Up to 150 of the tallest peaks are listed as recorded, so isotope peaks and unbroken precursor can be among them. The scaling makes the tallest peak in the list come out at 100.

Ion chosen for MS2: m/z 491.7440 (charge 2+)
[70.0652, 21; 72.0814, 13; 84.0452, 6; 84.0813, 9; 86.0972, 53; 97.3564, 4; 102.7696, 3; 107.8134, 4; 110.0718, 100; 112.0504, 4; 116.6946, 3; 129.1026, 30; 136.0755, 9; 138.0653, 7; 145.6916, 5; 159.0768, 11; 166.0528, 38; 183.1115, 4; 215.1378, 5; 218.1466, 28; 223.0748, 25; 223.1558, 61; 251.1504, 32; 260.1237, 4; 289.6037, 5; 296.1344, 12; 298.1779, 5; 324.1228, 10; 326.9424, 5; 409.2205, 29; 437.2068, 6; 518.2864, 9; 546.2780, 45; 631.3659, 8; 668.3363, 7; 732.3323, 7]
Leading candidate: HITGHITGM[Oxidation]
Estimated probability: 99%
Mods: oxidation on M9
Elemental formula: C41H67N13O13S
Calculated monoisotopic mass: 981.4702 Da
Precursor mass error: +3.3 ppm
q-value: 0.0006
Protein match: Mitoferrin-2 (SLC25A28, Q96A46)
Taxon: Homo sapiens
Ions assigned:
86.0972: Imm-L/I
110.0718: Imm-H
159.0768: y2-CH4SO
166.0528: y1
215.1378: int IT
223.0748: y2
223.1558: a2
251.1504: b2
260.1237: y3-CH4SO
296.1344: int TGH
324.1228: y3
409.2205: b4
437.2068: y4
518.2864: a5
546.2780: b5
668.3363: y7-CH4SO
732.3323: y7

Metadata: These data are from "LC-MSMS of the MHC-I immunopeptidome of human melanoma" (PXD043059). Organism: Homo sapiens. Sample details: extract: MHC class I immunoprecipitated peptides. These are peptides measured without any protease digest. These spectra were measured on orbitrap.